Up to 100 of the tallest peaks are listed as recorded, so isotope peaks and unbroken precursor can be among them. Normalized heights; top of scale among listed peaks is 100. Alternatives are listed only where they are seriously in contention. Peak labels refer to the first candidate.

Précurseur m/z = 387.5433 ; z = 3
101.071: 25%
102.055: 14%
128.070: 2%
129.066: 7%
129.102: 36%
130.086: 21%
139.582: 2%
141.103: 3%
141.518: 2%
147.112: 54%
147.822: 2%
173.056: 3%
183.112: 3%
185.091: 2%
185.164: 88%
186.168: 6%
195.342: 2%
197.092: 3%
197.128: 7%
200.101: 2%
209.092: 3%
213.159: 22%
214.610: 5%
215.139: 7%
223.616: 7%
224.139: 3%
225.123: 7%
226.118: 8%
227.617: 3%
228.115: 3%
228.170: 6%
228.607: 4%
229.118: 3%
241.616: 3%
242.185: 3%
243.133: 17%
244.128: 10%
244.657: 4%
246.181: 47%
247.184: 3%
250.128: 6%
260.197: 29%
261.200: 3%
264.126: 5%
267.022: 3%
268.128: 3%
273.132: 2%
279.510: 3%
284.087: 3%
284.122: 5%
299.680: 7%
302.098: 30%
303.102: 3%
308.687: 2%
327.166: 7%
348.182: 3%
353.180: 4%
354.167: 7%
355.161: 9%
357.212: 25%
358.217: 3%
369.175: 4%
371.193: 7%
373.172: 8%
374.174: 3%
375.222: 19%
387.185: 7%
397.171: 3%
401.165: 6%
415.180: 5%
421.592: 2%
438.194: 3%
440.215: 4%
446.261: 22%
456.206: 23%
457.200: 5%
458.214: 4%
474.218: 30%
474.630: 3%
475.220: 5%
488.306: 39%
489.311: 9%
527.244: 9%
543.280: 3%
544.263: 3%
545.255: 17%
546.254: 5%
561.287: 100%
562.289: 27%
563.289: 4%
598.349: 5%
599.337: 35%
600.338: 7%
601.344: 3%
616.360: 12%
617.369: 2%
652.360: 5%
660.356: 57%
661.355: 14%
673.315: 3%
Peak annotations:
  147.11 y1
  246.18 y2
  375.22 y3
  488.31 y4
  244.66 y4²⁺
  616.36 y5
  308.69 y5²⁺
  244.13 b2
  373.17 b3
  474.22 b4
  545.26 b5
  273.13 b5²⁺
  673.32 b6
  129.10 y1-H2O
  130.09 y1-NH3
  228.17 y2-H2O
  357.21 y3-H2O
  598.35 y5-H2O
  599.34 y5-NH3
  299.68 y5-H2O²⁺
  226.12 b2-H2O
  355.16 b3-H2O
  456.21 b4-H2O
  228.61 b4-H2O²⁺
  527.24 b5-H2O
  264.13 b5-H2O²⁺
  353.18 int. QLE-H2O
  371.19 int. QLE
  101.07 Q immonium
  102.06 E immonium
  247.18 y2+i
  358.22 y3-H2O+i
  374.17 b3+i
  475.22 b4+i
  489.31 y4+i
  546.25 b5+i
  600.34 y5-NH3+i
  601.34 y5-NH3+2i
  617.37 y5+i
Proposed peptide: DKETAQLEVK
Confidence in the match: near certain
Runners-up: none
Mods: none
Elemental formula: C49H85N13O19
Calculated mass: 1159.6085 Da
Share of listed intensity explained: 47%
Bonds covered: 8 of 9
Protein: Clathrin heavy chain (AXG93_2402s1260, A0A176VTJ1)
Location: 1630-1639
Species: Marchantia polymorpha
Neutral mass: 1159.608 Da
Order taken from the database: D1-K2

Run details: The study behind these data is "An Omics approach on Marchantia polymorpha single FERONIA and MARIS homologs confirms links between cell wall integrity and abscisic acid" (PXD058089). The sample is from Marchantia polymorpha. Recorded for this sample: run type: fraction series; material: thallus with rhizoids; pooled conditions: Tak-1, Tak-2, Mpfer-1, Mpmri-1; extract: strong cation exchange fractionation; fraction: SCX fraction 5. The enzyme used for digestion was trypsin. For these measurements the instrument was Q Exactive Plus and fragmentation was done by HCD.